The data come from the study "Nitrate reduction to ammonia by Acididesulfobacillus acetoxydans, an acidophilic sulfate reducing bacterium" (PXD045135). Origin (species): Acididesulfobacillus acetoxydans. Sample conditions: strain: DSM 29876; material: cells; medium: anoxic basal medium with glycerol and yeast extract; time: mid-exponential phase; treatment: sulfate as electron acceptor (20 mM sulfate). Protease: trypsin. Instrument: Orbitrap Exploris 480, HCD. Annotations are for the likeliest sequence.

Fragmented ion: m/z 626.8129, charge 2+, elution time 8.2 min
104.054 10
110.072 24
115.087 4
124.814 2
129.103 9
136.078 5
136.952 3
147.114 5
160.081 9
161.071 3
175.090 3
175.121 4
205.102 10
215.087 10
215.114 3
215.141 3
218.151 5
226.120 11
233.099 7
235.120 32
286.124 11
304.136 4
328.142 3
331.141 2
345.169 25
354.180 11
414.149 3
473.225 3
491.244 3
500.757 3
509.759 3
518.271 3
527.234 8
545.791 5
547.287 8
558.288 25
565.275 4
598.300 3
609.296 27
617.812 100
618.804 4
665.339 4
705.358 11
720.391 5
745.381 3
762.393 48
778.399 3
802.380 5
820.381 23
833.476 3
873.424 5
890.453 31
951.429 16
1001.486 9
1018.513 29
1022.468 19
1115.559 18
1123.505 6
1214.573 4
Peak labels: y1 +R (175.121), y6 (518.271), y7 +F (665.339), y8 +P (762.393), y9 +Q (890.453), y10 +Q (1018.513), y10^2 (509.759), y11 +P (1115.559), y11^2 (558.288), b2 +HP (235.120), y2-NH3 (215.114), y9-NH3 (873.424), y10-NH3 (1001.486), y10-H2O^2 (500.757), b3-H2O (345.169), b4-H2O (473.225), prec-H2O^2 (617.812), internal-PQ (226.120), internal-PQQ (354.180), internal-PQQPF (598.300), Imm-H (110.072)
Peptide: HPQQPFGSAAGR
Estimated confidence: firm, 99%
PTMs: none; Formula: C54H81N19O16; Bond coverage: 7 of 11; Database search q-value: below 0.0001; Species: Acididesulfobacillus acetoxydans
Another precursor seems to contribute: MTAMDSATNNAK, 2+, precursor 627.78. Ions: y1 (147.114), y2 (218.151), b2 (233.099), b3 (304.136), y5 (547.287), y7 (705.358), y8 (820.381), y9 (951.429), y10 (1022.468), y11 (1123.505)